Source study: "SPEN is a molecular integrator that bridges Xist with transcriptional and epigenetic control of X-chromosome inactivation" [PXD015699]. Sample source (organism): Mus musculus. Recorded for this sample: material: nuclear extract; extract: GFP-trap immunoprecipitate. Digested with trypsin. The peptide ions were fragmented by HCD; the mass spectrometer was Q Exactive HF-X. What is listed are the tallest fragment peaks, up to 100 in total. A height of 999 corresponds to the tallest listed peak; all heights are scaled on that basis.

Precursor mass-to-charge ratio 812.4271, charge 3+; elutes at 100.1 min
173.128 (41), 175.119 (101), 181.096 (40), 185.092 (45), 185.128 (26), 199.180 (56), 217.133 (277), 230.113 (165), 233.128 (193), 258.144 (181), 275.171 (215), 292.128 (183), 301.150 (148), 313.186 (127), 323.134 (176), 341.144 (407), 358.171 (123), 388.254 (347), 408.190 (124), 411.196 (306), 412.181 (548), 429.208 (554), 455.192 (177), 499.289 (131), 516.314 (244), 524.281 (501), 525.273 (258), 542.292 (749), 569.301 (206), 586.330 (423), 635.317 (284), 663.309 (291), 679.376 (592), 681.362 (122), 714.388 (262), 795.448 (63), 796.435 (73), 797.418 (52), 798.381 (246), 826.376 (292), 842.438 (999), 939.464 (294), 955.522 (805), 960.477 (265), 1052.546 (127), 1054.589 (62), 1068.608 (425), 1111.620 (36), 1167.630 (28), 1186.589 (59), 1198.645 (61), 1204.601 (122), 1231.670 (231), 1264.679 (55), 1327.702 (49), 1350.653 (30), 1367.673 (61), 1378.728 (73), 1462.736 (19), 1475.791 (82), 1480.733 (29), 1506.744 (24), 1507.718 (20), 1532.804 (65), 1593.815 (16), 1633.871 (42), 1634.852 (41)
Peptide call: QTQAIPYTGPFYLLYYQLQK
Probability correct: 99%
Modified residues: none
Molecular formula: C118H171N25O31
Share of listed intensity explained: 71%
Bond coverage: 16 of 19
Organism: Mus musculus
What each peak is:
185.128,internal AI
230.113,b2
258.144,y2-17
275.171,y2
292.128,internal YQ
301.150,internal TQA
313.186,internal QAI
341.144,b3-17
358.171,b3
388.254,y3
408.190,internal PFY
411.196,b4-18
412.181,b4-17
429.208,b4
455.192,internal YYQ
499.289,y4-17
516.314,y4
524.281,b5-18
542.292,b5
663.309,internal PYTGPF
679.376,y5
681.362,y10-17^2+
797.418,internal PFYLLY
842.438,y6
955.522,y7
960.477,b9
1068.608,y8
1186.589,b11-18
1204.601,b11
1231.670,y9
1378.728,y10
1462.736,b13-18
1475.791,y11
1480.733,b13
1532.804,y12
1593.815,b14
1633.871,y13